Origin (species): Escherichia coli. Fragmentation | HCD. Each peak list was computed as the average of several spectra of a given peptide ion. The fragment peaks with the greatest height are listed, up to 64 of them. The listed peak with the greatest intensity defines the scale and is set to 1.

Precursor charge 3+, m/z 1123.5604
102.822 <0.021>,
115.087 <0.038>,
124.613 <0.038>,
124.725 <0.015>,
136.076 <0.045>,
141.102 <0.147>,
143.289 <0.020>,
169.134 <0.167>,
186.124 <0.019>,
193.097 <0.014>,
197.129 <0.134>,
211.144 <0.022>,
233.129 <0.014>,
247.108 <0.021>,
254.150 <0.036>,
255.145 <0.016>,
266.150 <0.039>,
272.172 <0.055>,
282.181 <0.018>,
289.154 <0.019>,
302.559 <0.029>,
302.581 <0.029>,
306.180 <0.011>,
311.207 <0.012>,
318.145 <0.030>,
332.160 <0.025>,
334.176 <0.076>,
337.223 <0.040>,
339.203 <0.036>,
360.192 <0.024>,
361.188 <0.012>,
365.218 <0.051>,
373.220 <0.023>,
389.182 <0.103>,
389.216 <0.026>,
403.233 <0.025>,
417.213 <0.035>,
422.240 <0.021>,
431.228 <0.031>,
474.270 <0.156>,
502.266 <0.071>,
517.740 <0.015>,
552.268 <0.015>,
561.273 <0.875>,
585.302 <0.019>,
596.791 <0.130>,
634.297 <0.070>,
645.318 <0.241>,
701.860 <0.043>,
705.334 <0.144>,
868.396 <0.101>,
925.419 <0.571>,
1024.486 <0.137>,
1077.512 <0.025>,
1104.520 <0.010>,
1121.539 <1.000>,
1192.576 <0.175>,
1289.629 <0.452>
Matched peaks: y(10)+ = 1121.539; y(10)++ = 561.273; y(8)+ = 925.419; y(12)+ = 1289.629; y(12)++ = 645.318; y(11)+ = 1192.576; int(PV-CO) = 169.134; y(4)+ = 474.270; y(6)+ = 705.334; y(9)+ = 1024.486; int(PV) = 197.129; y(11)++ = 596.791; y(7)+ = 868.396; int(YGL) = 334.176; y(5)+ = 634.297; y(2)+ = 272.172; int(PAPV) = 365.218; immonium Y = 136.076; y(13)++ = 701.860; int(PAP) = 266.150; int(GLPA) = 339.203; int(PVG) = 254.150; int(PVGY) = 417.213; int(YGLP) = 431.228; int(QLF) = 389.216; y(3)+ = 373.220; int(LP) = 211.144; int(PAPVG) = 422.240; int(PAPVGY) = 585.302; int(LPA) = 282.181; y(2)-NH3+ = 255.145; y(10)-H2O++ = 552.268; y(10)-NH3+ = 1104.520
Peptide candidates:
- M[Oxidation]NLHEYQAKQLFARYGLPAPVGYAC[Carbamidomethyl]TTPR	80%
- MNLH[Oxidation]EYQAKQLFARYGLPAPVGYAC[Carbamidomethyl]TTPR	10%
Protein: Succinate--CoA ligase [ADP-forming] subunit beta (sucC, P0A836)